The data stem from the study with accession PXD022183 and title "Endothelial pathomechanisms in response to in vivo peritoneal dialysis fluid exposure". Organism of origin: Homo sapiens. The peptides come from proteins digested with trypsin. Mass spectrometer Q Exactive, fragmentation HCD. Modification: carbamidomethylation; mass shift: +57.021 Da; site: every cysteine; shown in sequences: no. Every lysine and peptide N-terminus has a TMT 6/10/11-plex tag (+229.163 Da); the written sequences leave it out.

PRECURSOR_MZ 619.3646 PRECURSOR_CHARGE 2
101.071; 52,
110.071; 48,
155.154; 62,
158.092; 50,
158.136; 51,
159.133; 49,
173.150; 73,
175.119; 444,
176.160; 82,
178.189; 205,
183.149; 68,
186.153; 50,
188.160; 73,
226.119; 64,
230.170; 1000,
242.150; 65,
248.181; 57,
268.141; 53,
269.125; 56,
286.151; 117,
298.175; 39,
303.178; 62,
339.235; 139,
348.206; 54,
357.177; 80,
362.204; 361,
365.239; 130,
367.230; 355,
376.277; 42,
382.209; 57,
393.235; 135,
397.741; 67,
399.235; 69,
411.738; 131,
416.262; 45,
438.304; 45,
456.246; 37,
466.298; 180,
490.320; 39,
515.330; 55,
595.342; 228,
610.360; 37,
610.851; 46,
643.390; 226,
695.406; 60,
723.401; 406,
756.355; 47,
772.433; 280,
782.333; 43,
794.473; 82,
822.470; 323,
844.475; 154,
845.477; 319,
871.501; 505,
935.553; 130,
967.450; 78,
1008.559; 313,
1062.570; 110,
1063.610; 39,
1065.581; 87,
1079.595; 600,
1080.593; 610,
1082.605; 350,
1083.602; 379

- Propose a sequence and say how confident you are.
  HVEQVLQR (99%)

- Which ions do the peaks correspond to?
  {"101.071": "imm. Q", "110.071": "imm. H", "158.092": "y1-NH3", "175.119": "y1", "230.170": "whole tag", "242.150": "int(LQ)", "286.151": "y2-NH3", "303.178": "y2", "339.235": "a1", "357.177": "int(VEQ)", "362.204": "b4++", "367.230": "b1", "399.235": "y3-NH3", "411.738": "b5++", "416.262": "y3", "438.304": "a2", "456.246": "int(VEQV)", "466.298": "b2", "515.330": "y4", "595.342": "b3", "610.360": "precursor-H2O++", "610.851": "precursor-NH3++", "643.390": "y5", "695.406": "a4", "723.401": "b4", "772.433": "y6", "794.473": "a5", "822.470": "b5", "871.501": "y7", "935.553": "b6", "1063.610": "b7"}

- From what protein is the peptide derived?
  Tyrosine-protein phosphatase non-receptor type 23 (PTPN23, Q9H3S7), residues 1452 to 1459.

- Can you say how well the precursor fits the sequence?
  The calculated m/z equals 619.3644; accordingly, the error equals +0.4 ppm.

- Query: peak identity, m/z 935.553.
  The peak at m/z 935.553 belongs to b6, i.e. the first 6 residues (HVEQVL), charge 1+.

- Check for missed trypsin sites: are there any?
  Zero missed sites.